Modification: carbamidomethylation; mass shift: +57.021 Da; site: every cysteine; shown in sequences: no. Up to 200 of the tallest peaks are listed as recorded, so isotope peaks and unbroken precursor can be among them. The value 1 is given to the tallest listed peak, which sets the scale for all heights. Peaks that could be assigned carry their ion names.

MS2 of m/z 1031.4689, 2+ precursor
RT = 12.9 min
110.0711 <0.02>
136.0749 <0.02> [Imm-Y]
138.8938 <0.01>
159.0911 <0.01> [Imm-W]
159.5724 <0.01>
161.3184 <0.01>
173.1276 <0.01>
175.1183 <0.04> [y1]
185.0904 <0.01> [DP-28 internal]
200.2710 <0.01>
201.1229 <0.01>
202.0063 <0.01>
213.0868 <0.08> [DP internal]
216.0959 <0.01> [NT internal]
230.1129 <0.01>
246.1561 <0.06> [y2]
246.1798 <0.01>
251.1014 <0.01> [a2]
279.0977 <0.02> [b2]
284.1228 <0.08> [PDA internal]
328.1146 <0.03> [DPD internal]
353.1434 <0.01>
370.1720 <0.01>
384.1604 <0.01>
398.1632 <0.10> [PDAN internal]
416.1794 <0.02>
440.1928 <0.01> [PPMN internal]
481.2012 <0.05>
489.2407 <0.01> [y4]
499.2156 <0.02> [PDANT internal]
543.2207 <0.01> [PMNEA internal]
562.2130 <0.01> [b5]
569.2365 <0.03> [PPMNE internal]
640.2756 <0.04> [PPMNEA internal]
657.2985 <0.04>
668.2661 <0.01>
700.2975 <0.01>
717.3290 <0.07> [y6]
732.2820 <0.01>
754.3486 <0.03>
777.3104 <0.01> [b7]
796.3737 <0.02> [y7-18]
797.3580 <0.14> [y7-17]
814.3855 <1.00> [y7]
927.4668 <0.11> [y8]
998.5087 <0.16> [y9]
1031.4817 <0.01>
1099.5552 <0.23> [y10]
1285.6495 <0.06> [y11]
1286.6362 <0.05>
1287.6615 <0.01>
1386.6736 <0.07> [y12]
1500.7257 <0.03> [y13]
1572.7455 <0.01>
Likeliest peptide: YDPDANTWTALPPMNEAR, 0.99
Molecular formula: C90H132N24O30S; Monoisotopic mass: 2060.9262 Da; Error: -1.4 ppm; Share of listed intensity explained: 86%; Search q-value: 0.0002; Precursor neutral mass: 2060.923 Da; Order not shown by the fragments: Y1-D2, P3-A5, P13-M14, N15-E16

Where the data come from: Protease for the digest: trypsin. Instrument | Orbitrap Fusion Lumos.